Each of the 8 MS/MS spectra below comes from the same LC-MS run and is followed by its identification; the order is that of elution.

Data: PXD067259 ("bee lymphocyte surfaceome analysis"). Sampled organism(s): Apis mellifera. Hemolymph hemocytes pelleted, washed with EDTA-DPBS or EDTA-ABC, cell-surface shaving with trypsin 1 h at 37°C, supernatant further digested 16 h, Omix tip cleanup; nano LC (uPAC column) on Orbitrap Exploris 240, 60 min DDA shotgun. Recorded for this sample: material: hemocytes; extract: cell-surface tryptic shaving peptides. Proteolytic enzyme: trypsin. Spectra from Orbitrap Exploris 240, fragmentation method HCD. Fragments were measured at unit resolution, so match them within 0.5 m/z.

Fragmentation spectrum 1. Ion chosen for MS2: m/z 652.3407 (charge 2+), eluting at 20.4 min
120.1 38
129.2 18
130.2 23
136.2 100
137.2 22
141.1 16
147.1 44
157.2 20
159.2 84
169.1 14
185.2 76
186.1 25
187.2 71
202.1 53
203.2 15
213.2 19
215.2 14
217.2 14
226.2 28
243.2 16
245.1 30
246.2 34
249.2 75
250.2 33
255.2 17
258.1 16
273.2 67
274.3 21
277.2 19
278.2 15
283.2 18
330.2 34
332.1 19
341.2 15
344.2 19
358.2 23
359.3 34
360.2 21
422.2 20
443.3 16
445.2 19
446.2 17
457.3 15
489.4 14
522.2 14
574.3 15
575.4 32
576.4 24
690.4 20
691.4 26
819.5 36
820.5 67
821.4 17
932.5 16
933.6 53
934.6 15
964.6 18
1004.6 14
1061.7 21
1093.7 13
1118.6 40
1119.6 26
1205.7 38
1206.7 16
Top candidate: VSGGALEDSELVK
Probability correct: 0.99
PTMs: none; Share of listed intensity explained: 32%; Bond coverage: 8 of 12; From protein: T-complex protein 1 subunit eta (550694, A0A7M7H096); Protein positions: 199-211
Explained peaks:
mz,ion
159.2,a2
187.2,b2
273.2,a4
147.1,y1
819.5,y7
359.3,y3
246.2,y2
575.4,y5
226.2,b3-H2O
130.2,y1-NH3
690.4,y6
344.2,a5
129.2,y1-H2O
283.2,b4-H2O
932.5,y8
341.2,y3-H2O
457.3,a6
169.1,b2-H2O

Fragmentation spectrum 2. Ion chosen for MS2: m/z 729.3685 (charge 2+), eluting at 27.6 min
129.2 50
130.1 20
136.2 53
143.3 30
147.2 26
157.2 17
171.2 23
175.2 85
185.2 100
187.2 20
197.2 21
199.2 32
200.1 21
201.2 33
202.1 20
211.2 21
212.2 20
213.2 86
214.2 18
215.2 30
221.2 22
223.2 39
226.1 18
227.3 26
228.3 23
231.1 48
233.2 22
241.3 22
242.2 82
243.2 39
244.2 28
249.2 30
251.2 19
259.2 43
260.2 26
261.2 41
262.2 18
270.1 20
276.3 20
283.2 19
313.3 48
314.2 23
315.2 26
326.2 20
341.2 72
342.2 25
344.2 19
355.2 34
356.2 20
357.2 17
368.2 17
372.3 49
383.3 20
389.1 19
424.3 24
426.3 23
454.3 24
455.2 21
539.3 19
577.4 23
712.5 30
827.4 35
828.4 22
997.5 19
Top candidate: VLFTGISSNDYNK
Probability correct: 0.99
PTMs: none; Share of listed intensity explained: 24%; Bond coverage: 7 of 12; From protein: Mediator of DNA damage checkpoint protein 1 (LOC100577253, A0A7M7GVR4); Protein positions: 1507-1519
Explained peaks:
mz,ion
185.2,a2
213.2,b2
136.2,imm. Y
129.2,y1-H2O
261.2,y2
827.4,y7
147.2,y1
424.3,y3
828.4,y7 isotope
997.5,y9
539.3,y4

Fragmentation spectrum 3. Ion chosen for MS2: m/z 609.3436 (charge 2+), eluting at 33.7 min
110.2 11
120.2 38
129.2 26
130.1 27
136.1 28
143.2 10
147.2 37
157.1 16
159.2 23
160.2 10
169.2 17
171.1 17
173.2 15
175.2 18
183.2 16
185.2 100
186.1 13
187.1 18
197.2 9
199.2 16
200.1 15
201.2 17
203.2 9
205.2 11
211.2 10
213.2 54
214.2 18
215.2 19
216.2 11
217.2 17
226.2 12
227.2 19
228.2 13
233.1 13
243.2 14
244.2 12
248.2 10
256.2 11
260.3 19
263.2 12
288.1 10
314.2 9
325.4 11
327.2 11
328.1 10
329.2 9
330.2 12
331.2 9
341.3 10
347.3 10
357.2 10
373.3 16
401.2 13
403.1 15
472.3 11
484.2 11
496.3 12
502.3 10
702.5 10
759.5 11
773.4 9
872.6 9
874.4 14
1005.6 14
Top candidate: VLMTADDVILK
Probability correct: 0.99
PTMs: none; Share of listed intensity explained: 34%; Bond coverage: 8 of 10; From protein: Talin-1 isoform X5 (LOC551272, A0A7M7MTG3); Protein positions: 1174-1184
Explained peaks:
mz,ion
185.2,a2
213.2,b2
147.2,y1
130.1,y1-NH3
129.2,y1-H2O
260.3,y2
373.3,y3
243.2,y2-NH3
874.4,y8
1005.6,y9
472.3,y4
702.5,y6
773.4,y7

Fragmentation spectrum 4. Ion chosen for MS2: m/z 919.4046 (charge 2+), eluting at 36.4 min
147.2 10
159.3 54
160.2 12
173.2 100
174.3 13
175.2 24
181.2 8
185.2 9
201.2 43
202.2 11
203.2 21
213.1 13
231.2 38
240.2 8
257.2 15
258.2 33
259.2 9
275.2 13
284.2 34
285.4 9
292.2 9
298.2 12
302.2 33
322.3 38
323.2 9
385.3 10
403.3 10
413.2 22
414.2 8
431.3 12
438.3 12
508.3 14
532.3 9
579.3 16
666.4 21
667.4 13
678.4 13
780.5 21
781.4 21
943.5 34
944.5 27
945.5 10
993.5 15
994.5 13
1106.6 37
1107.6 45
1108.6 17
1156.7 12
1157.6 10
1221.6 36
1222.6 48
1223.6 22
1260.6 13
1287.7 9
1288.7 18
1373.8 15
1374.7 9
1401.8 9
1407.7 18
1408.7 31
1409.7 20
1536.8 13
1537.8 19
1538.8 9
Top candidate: SITEWDYYNSAGEFR
Probability correct: 0.99
PTMs: none; Share of listed intensity explained: 46%; Bond coverage: 12 of 14; From protein: Dolichyl-diphosphooligosaccharide--protein glycosyltransferase subunit STT3A (409265, A0A7M7R3G4); Protein positions: 614-628
Explained peaks:
mz,ion
173.2,a2
159.3,imm. W
201.2,b2
322.3,y2
1106.6,y9
1221.6,y10
284.2,b3-H2O
943.5,y8
302.2,b3
175.2,y1
413.2,b4-H2O
666.4,y6
780.5,y7
1407.7,y11
579.3,y5
508.3,y4
1536.8,y12
431.3,b4
403.3,a4
414.2,b4-H2O isotope

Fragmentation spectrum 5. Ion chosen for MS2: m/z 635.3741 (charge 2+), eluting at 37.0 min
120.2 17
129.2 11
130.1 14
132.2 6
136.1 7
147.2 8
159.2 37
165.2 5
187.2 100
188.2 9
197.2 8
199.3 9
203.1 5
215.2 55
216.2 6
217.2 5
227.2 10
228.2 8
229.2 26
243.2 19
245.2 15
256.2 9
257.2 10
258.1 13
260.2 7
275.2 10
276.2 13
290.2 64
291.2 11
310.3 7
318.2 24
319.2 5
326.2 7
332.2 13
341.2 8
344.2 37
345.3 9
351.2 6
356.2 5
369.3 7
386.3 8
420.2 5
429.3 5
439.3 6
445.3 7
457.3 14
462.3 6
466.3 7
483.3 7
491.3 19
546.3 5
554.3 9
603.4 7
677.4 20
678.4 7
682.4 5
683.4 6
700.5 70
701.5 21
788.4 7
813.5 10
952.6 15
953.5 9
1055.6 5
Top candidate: TLELLPGTLNAK
Probability correct: 0.99
PTMs: none; Share of listed intensity explained: 45%; Bond coverage: 9 of 11; From protein: Microsomal triglyceride transfer protein large subunit (551250, A0A7M7R9P8); Protein positions: 264-275
Explained peaks:
mz,ion
187.2,a2
700.5,y7
215.2,b2
344.2,b3
701.5,y7 isotope
457.3,b4
130.1,y1-NH3
332.2,y3
129.2,y1-H2O
813.5,y8
197.2,b2-H2O
147.2,y1
445.3,y4
603.4,y6
326.2,b3-H2O
439.3,b4-H2O
683.4,y7-NH3
429.3,a4
1055.6,y10
546.3,y5
682.4,y7-H2O

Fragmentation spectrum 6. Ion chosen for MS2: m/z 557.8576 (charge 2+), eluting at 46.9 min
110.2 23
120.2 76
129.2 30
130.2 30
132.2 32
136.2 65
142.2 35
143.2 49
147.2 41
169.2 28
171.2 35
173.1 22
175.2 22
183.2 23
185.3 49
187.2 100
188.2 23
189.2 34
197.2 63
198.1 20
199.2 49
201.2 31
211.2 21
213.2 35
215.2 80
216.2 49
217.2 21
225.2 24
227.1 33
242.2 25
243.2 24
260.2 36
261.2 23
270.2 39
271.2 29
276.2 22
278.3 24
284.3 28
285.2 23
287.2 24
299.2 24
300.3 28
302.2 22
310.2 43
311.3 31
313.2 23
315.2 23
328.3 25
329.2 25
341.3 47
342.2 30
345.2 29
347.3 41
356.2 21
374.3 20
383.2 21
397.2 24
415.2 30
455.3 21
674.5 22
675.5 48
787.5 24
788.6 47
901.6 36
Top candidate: LTLLAETLLK
Probability correct: 0.99
PTMs: none; Share of listed intensity explained: 26%; Bond coverage: 6 of 9; From protein: Paraplegin (410289, A0A7M7GRX6); Protein positions: 706-715
Explained peaks:
mz,ion
187.2,a2
215.2,b2
197.2,b2-H2O
310.2,b3-H2O
147.2,y1
260.2,y2
129.2,y1-H2O
300.3,a3
328.3,b3
242.2,y2-H2O
787.5,y7
302.2,y5²⁺
674.5,y6
356.2,y3-NH3

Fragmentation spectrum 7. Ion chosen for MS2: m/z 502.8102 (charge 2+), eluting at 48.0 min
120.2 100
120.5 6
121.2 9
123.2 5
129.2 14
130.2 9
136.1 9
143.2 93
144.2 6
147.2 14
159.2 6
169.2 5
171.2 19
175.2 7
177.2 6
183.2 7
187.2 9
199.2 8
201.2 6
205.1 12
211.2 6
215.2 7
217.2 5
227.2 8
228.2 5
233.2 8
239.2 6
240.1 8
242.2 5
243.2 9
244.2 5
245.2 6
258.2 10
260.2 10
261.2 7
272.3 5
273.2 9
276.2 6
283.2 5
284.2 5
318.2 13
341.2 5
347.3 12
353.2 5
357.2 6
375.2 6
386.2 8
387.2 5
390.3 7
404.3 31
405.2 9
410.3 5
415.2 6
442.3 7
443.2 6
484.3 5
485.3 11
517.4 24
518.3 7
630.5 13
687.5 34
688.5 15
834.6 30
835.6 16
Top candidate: GIFGLIGSLK
Probability correct: 0.99
PTMs: none; Share of listed intensity explained: 63%; Bond coverage: 8 of 9; From protein: Cilia- and flagella-associated protein 251-like (107965285, A0A7M7IIN9); Protein positions: 342-351
Explained peaks:
mz,ion
120.2,imm. F
143.2,a2
687.5,y7
404.3,y4
834.6,y8
517.4,y5
171.2,b2
835.6,y8 isotope
688.5,y7 isotope
147.2,y1
129.2,y1-H2O
630.5,y6
318.2,b3
347.3,y3
260.2,y2
405.2,y4 isotope
243.2,y2-NH3
386.2,y4-H2O
518.3,y5 isotope
357.2,b4-H2O
375.2,b4
242.2,y2-H2O

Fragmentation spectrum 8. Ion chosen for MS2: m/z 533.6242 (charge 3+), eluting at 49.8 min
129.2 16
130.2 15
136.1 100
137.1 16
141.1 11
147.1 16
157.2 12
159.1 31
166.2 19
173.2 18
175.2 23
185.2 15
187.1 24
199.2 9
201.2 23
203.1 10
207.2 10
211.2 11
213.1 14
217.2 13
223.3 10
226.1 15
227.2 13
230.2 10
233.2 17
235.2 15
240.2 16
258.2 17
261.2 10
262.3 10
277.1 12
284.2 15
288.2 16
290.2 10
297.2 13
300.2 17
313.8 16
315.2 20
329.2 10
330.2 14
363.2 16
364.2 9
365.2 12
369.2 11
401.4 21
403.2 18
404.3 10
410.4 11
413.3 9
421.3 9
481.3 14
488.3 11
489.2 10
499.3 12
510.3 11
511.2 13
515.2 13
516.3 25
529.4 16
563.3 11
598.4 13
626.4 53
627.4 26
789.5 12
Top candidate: GELFSLYYPQLLR
Probability correct: 0.99
PTMs: none; Share of listed intensity explained: 36%; Bond coverage: 8 of 12; From protein: Hexamerin 70a (Hex70a, A0A8U0WQF3); Protein positions: 94-106
Explained peaks:
mz,ion
136.1,imm. Y
626.4,y5
159.1,a2
627.4,y5 isotope
516.3,b5-H2O
187.1,b2
175.2,y1
401.4,y3
300.2,b3
529.4,y4
288.2,y2
789.5,y6
157.2,y1-H2O